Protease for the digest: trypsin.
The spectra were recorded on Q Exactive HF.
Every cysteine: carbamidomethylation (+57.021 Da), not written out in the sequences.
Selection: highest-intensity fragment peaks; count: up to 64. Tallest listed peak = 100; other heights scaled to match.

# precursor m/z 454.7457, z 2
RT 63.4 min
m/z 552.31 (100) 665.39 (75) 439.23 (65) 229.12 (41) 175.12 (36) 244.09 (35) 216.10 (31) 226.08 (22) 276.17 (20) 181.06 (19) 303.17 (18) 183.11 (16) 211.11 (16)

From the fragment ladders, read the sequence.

A precursor at m/z 454.7457 with charge 2+ means a neutral mass of 907.477 Da.

Reading the y ions from the C-terminus, with water plus a proton (19.018) as the start:
y1 175.12: +156.10 = R
y2 276.17: +101.05 = T
y3 439.23: +163.06 = Y
y4 552.31: +113.08 = L/I
y5 665.39: +113.08 = L/I
Final y -> MH+: 243.09 = possibly D + Q, or E + N, or G + W

The steps fix [gap 243.09]LLYTR, where a mass stands for residues that they leave open. L stands for leucine or isoleucine, which have the same mass.

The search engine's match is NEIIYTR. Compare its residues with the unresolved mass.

243.09 Da is NE, whose residues add up to 243.086.
The whole peptide comes to 907.476 Da, against 907.477 measured.

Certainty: 0.99
Peak assignments:
  175.12 y1
  276.17 y2
  439.23 y3
  552.31 y4
  665.39 y5
  244.09 b2
  226.08 b2-18
  216.10 a2